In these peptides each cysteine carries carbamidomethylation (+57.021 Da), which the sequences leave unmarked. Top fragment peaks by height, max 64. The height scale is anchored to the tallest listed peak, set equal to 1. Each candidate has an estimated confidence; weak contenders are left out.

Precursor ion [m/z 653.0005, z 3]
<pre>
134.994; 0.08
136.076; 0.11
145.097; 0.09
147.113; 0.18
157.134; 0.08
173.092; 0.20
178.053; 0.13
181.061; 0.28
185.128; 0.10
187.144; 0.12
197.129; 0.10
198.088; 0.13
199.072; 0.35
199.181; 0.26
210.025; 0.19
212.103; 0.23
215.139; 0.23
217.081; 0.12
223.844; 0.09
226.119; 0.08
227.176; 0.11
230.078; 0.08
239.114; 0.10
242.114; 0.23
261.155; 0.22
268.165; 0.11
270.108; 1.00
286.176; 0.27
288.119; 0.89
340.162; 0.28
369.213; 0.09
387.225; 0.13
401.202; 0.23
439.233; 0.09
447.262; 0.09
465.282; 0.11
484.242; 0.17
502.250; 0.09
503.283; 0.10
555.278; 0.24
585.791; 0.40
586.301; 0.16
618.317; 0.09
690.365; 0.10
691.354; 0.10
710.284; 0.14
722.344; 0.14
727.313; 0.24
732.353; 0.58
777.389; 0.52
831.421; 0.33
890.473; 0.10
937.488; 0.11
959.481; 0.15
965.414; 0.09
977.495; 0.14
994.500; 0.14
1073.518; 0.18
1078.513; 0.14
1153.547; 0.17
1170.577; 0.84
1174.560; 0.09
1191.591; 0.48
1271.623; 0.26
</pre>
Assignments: 147.113 is y1; 261.155 is y2; 503.283 is y4; 618.317 is y5; 732.353 is y6; 831.421 is y7; 959.481 is y8; 1073.518 is y9; 1170.577 is y10; 585.791 is y10++; 1271.623 is y11; 217.081 is b2; 288.119 is b3; 401.202 is b4; 502.250 is b5; 1153.547 is y10-NH3; 199.072 is b2-H2O; 270.108 is b3-H2O; 484.242 is b5-H2O; 555.278 is b6-H2O; 145.097 is int. TA-CO; 157.134 is int. AI-CO; 173.092 is int. TA; 185.128 is int. AI; 187.144 is int. IT-CO; 197.129 is int. IT-H2O; 212.103 is int. PN; 215.139 is int. IT; 230.078 is int. ND; 268.165 is int. AIT-H2O; 286.176 is int. AIT; 340.162 is int. PNQ; 387.225 is int. TALT; 439.233 is int. PNQV
Proposed peptides:
  (ac)-SSAITALTPNQVNDELNK, probability 99%
Calculated monoisotopic mass: 1955.9800 Da
Share of listed intensity explained: 65%
Source protein: V-type proton ATPase subunit E (VMA4, P22203)
Location: 2-19
Residues the ladder does not order: S1-S2, A6-L7, E15-L16

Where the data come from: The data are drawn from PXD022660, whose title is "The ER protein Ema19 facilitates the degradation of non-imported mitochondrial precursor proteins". The study covers Chlamydomonas reinhardtii and Saccharomyces cerevisiae. Recorded for this sample: material: cell lysate; medium: full medium with 2% glucose; extract: GFP-Trap co-immunoprecipitation, on-bead tryptic digest. Enzyme: trypsin. Spectra were acquired on Q Exactive HF. These are deconvoluted peaks, so an ion of higher charge, the precursor included, can appear at its 1+ m/z.